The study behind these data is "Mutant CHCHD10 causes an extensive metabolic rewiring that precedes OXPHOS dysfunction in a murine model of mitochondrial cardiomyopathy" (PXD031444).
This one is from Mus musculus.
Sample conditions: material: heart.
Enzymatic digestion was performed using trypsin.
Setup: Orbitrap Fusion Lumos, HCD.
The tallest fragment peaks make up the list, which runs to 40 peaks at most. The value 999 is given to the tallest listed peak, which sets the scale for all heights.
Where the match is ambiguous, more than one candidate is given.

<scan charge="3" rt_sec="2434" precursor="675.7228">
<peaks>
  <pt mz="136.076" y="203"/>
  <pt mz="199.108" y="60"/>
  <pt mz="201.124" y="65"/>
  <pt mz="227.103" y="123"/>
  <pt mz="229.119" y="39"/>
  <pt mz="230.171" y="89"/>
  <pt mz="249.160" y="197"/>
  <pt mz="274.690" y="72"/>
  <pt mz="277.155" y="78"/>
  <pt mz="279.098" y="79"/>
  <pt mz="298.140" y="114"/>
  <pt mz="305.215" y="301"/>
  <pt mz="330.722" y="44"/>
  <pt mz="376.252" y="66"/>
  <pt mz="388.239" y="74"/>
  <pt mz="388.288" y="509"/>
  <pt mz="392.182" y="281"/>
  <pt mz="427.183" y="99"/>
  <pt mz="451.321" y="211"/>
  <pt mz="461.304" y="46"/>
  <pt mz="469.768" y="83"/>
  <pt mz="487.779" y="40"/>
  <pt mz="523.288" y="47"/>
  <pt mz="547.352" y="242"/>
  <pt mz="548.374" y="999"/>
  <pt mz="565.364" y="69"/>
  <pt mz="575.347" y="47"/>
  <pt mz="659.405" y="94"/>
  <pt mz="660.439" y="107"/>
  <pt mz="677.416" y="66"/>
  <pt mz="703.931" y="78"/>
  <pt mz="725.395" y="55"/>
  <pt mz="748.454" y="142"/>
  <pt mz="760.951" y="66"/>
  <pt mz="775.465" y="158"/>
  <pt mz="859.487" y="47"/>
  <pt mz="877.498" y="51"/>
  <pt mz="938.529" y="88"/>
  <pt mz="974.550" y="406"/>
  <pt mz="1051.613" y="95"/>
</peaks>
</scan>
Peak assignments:
- 451.321: y_1 +K[TMTpro]
- 548.374: y_2 +P
- 274.690: y_2^2
- 677.416: y_3 +E
- 748.454: y_4 +A
- 877.498: y_5 +E
- 974.550: y_6 +P
- 487.779: y_6^2
- 703.931: y_7^2 +K[TMTpro]
- 760.951: y_8^2 +N
- 277.155: b_2 +IY
- 392.182: b_3 +D
- 1051.613: b_6 +LNK[TMTpro]
- 659.405: y_3-H2O
- 859.487: y_5-H2O
- 249.160: a_2
- 199.108: internal PE-CO
- 201.124: internal DL-CO
- 227.103: internal PE
- 229.119: internal DL
- 279.098: internal YD
- 298.140: internal PEA
- 427.183: internal PEAE
- 547.352: internal NK[TMTpro]
- 660.439: internal LNK[TMTpro]
- 775.465: internal DLNK[TMTpro]
- 136.076: immonium Y
- 305.215: cleaved tag
Interpretation: IYDLNK[TMTpro]PEAEPK[TMTpro], high, 99%
Modified residues: a TMTpro tag on K6 and a TMTpro tag on K12
Calculated monoisotopic mass: 2024.1439 Da
Explained intensity: 79%
Cleavages seen: 10 of 11
Protein: Serine-threonine kinase receptor-associated protein (Strap, Q9Z1Z2)
Location: 126-137
Species: Mus musculus
Neutral mass: 2024.147 Da
Order taken from the database: I1-Y2